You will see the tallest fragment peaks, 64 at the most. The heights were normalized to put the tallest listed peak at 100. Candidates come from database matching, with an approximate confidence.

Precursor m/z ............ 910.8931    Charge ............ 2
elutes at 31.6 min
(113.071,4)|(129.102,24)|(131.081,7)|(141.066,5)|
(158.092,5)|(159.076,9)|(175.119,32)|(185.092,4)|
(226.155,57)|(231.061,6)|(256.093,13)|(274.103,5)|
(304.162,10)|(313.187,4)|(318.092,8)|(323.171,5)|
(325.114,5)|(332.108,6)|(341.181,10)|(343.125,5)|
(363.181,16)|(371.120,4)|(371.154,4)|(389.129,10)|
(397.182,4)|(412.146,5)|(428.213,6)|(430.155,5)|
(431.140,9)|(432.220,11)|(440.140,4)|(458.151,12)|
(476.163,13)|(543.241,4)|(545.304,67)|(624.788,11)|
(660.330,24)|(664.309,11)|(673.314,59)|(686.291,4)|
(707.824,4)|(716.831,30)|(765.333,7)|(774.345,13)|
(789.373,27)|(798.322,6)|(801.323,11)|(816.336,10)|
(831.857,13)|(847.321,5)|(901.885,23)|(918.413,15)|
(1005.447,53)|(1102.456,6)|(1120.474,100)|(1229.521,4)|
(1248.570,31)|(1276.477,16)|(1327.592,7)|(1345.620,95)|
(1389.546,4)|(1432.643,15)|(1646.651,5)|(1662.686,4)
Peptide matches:
1) GTDDSPKDSQ[Deamidated]EDLQER, probability 0.99
Mods: deamidation on Q10
Chemical formula: C71H113N21O35
Calculated monoisotopic mass: 1819.7708 Da
Observed mass: 1819.772 Da
Peak identities: a2 131.08, b2-H2O 141.07, y1-NH3 158.09, b2 159.08, y1 175.12, internal-SP 185.09, internal-PK 226.16, internal-DD 231.06, b3-H2O 256.09, b3 274.10, y2 304.16, internal-SPK 313.19, internal-DDS 318.09, internal-TDD 332.11, internal-PKD 341.18, b4-H2O 371.12, b4 389.13, internal-DSPK 428.21, y3 432.22, b5-H2O 458.15, b5 476.16, y4 545.30, y10 2+ 624.79, y5 660.33, y11-H2O 2+ 664.31, y11 2+ 673.31, y12-H2O 2+ 707.82, y12 2+ 716.83, y13-H2O 2+ 765.33, y13 2+ 774.35, y6 789.37, b8-H2O 798.32, b8 816.34, y14 2+ 831.86, parent-H2O 2+ 901.89, y7 918.41, y8 1005.45, y9-H2O 1102.46, y9 1120.47, y10 1248.57, b12 1276.48, y11 1345.62, y12 1432.64, b15 1646.65

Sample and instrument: Sample organism: Homo sapiens. Experimental condition: clinical group: histologically normal; time: adult; material: gallbladder; extract: basic reversed-phase peptide fractionation; method: basic reversed-phase fractionation, LTQ Orbitrap Elite; fraction: 08. Peptides were generated by digestion with trypsin. Fragmented using HCD.